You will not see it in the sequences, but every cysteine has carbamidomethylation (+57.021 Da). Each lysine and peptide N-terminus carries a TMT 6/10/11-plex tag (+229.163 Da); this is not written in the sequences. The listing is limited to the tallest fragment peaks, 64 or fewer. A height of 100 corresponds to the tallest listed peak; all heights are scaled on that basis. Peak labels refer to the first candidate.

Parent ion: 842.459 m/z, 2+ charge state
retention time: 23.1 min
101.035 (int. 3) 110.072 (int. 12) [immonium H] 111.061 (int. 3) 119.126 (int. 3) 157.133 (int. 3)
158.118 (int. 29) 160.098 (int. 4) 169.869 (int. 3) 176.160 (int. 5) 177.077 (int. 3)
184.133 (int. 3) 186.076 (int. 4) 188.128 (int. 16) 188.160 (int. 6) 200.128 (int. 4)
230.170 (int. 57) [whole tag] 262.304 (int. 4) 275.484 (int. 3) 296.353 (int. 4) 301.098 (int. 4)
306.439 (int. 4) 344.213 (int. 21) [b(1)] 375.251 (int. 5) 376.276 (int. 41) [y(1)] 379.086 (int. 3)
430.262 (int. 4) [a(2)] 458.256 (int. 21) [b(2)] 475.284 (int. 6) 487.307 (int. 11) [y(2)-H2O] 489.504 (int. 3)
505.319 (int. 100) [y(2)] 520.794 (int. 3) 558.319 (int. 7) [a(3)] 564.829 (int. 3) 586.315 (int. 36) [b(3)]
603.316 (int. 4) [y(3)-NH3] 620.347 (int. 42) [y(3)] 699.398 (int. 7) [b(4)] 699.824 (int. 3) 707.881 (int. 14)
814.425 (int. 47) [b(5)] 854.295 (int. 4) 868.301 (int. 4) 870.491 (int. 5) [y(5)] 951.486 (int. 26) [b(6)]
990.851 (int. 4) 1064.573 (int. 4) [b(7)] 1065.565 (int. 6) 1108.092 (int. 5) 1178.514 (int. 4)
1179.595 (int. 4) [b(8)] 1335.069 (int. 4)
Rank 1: NNQIDHIDEK
Confidence in the match: 99%
PTMs: only the fixed ones; Calculated monoisotopic mass: 1682.8993 Da; Intensity explained: 71%; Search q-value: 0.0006; Protein's organism: Mus musculus; Order taken from the database: none

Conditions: Derived from Mus musculus. Proteins were cut into peptides with trypsin. Run on Q Exactive, fragmented with HCD.